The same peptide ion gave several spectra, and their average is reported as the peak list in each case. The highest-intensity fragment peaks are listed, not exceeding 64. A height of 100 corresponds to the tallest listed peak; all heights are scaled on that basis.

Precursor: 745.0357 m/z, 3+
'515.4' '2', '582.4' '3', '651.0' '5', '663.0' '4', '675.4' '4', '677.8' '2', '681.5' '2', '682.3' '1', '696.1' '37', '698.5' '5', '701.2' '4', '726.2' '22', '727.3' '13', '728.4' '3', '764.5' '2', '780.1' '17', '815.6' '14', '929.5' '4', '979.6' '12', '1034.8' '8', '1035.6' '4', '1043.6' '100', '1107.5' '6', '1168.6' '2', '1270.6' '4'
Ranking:
  (itraq8)-VNYANISTNNYALDEVE - uncertain
Annotation: 675.4 -> y(6); 681.5 -> b(3); 979.6 -> b(6); 698.5 -> b(10)^2+; 780.1 -> b(11)^2+; 815.6 -> b(12)^2+; 929.5 -> b(14)^2+; 1043.6 -> b(16)^2+; 1034.8 -> b(16)-H2O^2+; 682.3 -> b(3) M+1

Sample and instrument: In terms of species, the sample is from Arabidopsis thaliana. Peptides were fragmented with CID. Fragment m/z values are accurate only to about 0.5.